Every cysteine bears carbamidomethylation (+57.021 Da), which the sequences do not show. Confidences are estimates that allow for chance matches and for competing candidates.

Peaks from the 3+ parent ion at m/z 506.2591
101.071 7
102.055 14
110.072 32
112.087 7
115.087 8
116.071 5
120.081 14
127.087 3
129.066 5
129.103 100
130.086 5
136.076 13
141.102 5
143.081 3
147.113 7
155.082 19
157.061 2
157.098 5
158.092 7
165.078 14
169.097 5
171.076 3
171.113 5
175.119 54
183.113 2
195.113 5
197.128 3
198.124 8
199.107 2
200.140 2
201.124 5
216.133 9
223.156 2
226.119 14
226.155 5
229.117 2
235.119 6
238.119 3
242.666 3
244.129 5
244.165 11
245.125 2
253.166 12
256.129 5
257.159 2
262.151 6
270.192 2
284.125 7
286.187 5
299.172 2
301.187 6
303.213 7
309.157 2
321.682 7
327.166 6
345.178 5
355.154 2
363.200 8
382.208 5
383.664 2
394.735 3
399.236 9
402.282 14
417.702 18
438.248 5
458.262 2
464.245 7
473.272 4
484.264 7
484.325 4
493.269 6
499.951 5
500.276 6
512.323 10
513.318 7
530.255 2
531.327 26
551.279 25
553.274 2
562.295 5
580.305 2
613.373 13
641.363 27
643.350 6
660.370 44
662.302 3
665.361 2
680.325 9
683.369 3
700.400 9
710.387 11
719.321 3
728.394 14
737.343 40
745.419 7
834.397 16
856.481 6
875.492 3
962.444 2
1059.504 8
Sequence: IN[Deamidated]KTPGAPGESTTSR, 0.98
Formula: C62H105N19O25 | Precursor error: +1.7 ppm | Matched intensity: 32% | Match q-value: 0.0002 | Species: Neurospora crassa | Residues whose order the peaks leave open: I1-N2, K3-T4, G6-A7
Peak annotations:
* 102.055 = imm(E)
* 112.087 = imm(R-NH3)
* 158.092 = y1-NH3
* 175.119 = y1
* 201.124 = a2
* 226.119 = internal PGA
* 229.117 = b2
* 238.119 = internal TPG-H2O
* 245.125 = y2-NH3
* 256.129 = internal TPG
* 262.151 = y2
* 284.125 = internal PGE
* 327.166 = internal TPGA
* 345.178 = internal N[Deamidated]KT
* 363.200 = y3
* 382.208 = b8-NH3++
* 417.702 = y8++
* 458.262 = b4
* 464.245 = y4
* 530.255 = y11++
* 551.279 = y5
* 662.302 = y6-H2O
* 665.361 = b7-H2O
* 680.325 = y6
* 683.369 = b7
* 719.321 = y7-H2O
* 737.343 = y7
* 834.397 = y8
* 962.444 = y10
* 1059.504 = y11

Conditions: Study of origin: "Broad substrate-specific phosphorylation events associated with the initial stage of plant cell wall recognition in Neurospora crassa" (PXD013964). Species of origin: Neurospora crassa. Conditions of this sample: strain: FGSC 2489; genotype: wild type; medium: Vogel's salts, pre-grown on 2% sucrose; treatment: D-galacturonic acid + L-rhamnose; dose: 1 mM each; time: 2 minute. The protease used was trypsin. For these measurements the instrument was Q Exactive.